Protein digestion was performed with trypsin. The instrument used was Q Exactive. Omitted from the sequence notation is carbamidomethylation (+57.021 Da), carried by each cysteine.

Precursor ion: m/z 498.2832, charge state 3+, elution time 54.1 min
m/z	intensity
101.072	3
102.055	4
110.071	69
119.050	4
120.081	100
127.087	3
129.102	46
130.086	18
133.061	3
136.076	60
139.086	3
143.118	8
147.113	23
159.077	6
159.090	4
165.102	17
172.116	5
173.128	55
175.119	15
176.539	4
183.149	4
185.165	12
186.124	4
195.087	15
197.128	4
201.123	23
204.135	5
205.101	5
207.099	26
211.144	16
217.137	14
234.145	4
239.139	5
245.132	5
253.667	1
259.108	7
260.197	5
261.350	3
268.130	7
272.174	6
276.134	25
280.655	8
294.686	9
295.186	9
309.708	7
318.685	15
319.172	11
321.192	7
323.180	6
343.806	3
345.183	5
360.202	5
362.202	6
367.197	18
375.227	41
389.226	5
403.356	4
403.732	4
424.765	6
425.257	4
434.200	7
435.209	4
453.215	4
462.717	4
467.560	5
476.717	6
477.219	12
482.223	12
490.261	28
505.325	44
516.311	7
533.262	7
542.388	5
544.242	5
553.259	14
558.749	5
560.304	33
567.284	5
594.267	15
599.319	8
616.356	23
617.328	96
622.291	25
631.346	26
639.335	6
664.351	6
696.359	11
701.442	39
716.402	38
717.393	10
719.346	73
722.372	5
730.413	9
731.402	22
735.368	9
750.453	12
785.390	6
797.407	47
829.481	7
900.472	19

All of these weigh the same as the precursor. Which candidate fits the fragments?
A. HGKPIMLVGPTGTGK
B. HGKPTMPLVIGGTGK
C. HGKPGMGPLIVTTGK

A

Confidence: 99%
Peaks accounted for: 110.071 -> immonium H, 129.102 -> y1-H2O, 130.086 -> y1-NH3, 147.113 -> y1, 186.124 -> y2-H2O, 195.087 -> b2, 204.135 -> y2, 280.655 -> y6 2+, 295.186 -> a3, 323.180 -> b3, 345.183 -> y4-NH3, 362.202 -> y4, 389.226 -> b7 2+, 560.304 -> y6, 599.319 -> y7-H2O, 617.328 -> y7, 664.351 -> b6, 716.402 -> y8, 829.481 -> y9